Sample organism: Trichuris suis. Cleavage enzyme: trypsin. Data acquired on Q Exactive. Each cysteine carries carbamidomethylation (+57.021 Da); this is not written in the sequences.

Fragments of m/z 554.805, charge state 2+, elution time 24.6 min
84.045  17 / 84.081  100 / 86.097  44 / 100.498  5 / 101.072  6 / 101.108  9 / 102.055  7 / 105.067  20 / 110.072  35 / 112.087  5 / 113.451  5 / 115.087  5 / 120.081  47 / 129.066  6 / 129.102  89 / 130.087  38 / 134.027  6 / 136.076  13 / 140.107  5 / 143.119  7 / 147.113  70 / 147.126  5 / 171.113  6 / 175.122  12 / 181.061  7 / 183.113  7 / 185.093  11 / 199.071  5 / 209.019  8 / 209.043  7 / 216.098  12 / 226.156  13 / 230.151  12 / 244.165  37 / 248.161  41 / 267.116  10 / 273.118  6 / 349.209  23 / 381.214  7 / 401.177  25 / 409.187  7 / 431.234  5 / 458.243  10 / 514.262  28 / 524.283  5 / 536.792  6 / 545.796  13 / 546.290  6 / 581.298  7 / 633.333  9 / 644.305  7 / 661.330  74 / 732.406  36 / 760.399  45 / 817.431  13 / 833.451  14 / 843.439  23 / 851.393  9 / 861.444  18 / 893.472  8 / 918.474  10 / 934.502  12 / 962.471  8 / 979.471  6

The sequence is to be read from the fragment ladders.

From precursor m/z 554.805 and charge 2+, the neutral mass comes to 1107.595 Da.

y series read C-terminus first; origin at water plus a proton (19.018):
y1 147.113: +128.095 = K
y2 248.161: +101.048 = T
y3 349.209: +101.048 = T
MH+ - last y ion: 759.39 = a gap, left open

Reading from the N-terminal end, the b series starts at a proton (1.007):
b? 401.177: +400.170 = a gap, left open
b? 514.262: +113.085 = L/I
b? 661.330: +147.068 = F
b? 760.399: +99.069 = V
b? 861.444: +101.045 = T
Step from the last b ion to MH+ less water: 229.15 = a mass that would fit K + T

What the steps support is (400.170 Da)LFVTTK; they leave the rest open. L is written for L/I.

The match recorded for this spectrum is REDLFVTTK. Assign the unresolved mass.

400.170: RED, 400.171 by calculation
Its calculated mass is 1107.592 Da, and the precursor gives 1107.595.

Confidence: confident, 99%
Identified fragments: 147.113 y(1); 248.161 y(2); 349.209 y(3); 401.177 b(3); 514.262 b(4); 661.330 b(5); 760.399 b(6); 861.444 b(7); 129.102 y(1)-H2O; 130.087 y(1)-NH3; 230.151 y(2)-H2O; 644.305 b(5)-NH3; 843.439 b(7)-H2O; 633.333 a(5); 732.406 a(6); 833.451 a(7); 545.796 precursor-H2O^2+; 546.290 precursor-NH3^2+; 84.045 imm. E-H2O; 84.081 imm. K-NH3; 86.097 imm. L/I; 101.108 imm. K; 102.055 imm. E; 112.087 imm. R-NH3; 120.081 imm. F